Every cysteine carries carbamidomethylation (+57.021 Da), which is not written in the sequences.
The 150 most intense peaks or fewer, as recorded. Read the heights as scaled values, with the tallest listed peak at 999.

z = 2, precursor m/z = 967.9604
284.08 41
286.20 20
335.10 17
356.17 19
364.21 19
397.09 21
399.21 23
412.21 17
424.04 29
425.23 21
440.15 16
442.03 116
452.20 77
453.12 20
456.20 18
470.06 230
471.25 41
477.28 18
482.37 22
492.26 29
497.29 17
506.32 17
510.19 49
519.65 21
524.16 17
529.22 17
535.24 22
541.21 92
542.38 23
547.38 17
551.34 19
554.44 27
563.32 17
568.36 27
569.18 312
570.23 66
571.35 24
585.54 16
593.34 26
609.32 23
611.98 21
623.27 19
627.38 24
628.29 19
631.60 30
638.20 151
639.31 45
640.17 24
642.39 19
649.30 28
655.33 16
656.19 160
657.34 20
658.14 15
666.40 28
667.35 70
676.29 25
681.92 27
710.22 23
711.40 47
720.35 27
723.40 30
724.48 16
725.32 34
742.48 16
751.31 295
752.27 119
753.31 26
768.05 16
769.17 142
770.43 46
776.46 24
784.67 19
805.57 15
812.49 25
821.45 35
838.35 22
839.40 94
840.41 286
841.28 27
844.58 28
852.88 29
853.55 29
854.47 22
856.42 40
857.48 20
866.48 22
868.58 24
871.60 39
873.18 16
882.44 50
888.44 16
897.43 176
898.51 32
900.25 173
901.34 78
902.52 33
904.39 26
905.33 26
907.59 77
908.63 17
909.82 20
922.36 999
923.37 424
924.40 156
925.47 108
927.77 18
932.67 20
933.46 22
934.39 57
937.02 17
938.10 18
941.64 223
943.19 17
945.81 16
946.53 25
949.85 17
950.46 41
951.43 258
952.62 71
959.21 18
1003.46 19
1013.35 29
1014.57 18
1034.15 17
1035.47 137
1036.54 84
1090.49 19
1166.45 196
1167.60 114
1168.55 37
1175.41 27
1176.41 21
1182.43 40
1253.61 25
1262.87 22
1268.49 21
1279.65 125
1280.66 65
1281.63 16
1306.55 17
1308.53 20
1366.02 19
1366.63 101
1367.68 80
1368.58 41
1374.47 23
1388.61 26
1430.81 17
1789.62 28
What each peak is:
mz,ion
510.19,y4
711.40,y6
922.36,y8
1035.47,y9
1166.45,y10
1279.65,y11
1366.63,y12
470.06,b4
569.18,b5
656.19,b6
769.17,b7
900.25,b8
1013.35,b9
492.26,y4-H2O
904.39,y8-H2O
452.20,b4-H2O
638.20,b6-H2O
751.31,b7-H2O
442.03,a4
541.21,a5
471.25,b4 M+1
570.23,b5 M+1
657.34,b6 M+1
901.34,b8 M+1
923.37,y8 M+1
1036.54,y9 M+1
1167.60,y10 M+1
1280.66,y11 M+1
1367.68,y12 M+1
Rank 1: [Gln->pyro-Glu]-QGDWVSIMIPNSNPEHK
Conf.: 99%
Modifications: cyclisation to pyroglutamate on the N-terminus
Precursor mass error: +3.6 ppm
Share of listed intensity explained: 51%
Taxon: Escherichia coli
Precursor neutral mass: 1933.906 Da

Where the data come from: The sample originates from Escherichia coli. Recorded for this sample: material: cells. The proteins were cleaved with trypsin. Acquired on LTQ Orbitrap Elite with CID. MS2 resolution: low (0.5 m/z tolerance).